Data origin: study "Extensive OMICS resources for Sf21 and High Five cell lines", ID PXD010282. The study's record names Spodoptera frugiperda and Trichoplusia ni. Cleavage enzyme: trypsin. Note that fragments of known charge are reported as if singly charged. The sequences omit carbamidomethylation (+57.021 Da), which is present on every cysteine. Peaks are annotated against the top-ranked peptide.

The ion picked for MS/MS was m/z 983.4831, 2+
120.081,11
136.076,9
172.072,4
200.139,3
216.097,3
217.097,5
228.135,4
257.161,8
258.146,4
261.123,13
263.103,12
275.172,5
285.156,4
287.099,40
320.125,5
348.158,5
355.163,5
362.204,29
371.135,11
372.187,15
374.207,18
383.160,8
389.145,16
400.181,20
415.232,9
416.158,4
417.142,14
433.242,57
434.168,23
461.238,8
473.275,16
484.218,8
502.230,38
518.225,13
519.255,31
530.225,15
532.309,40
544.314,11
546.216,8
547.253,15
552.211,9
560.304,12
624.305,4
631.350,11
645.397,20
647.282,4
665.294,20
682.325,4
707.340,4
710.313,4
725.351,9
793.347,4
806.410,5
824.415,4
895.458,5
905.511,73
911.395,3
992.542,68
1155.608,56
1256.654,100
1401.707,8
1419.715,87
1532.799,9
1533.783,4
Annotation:
y2	275.17
y3	362.20
y4	433.24
y5	532.31
y6	645.40
y8	905.51
y9	992.54
y10	1155.61
y11	1256.65
y12	1419.72
y13	1532.80
b2	263.10
b3	320.13
b4	434.17
b5	547.25
b6	710.31
y2-18	257.16
y2-17	258.15
y4-18	415.23
y12-18	1401.71
b4-18	416.16
b4-17	417.14
b5-17	530.23
b7-18	793.35
a5	519.26
a6	682.33
internal GN	172.07
internal NL-28	200.14
internal SQ	216.10
internal NL	228.14
internal PY	261.12
internal GNL	285.16
internal N(+0.98)GN	287.10
internal YSP	348.16
internal PYL	374.21
internal N(+0.98)GNL	400.18
internal SPYL	461.24
internal PYLV	473.28
internal PYLVA	544.31
internal PYLVAS	631.35
imm(F)	120.08
imm(Y)	136.08
Putative peptide: FN(+0.98)GNLYTYSPYLVASQK, near certain, 98%
Modifications: deamidation on N2
Formula: C92H132N20O28
Precursor error: -0.2 ppm
Matched intensity: 81%
Protein: Dolichyl-diphosphooligosaccharide--protein glycosyltransferase subunit 1 (LOC113496782, A0A7E5VU81)
Protein's organism: Trichoplusia ni
Observed mass: 1964.952 Da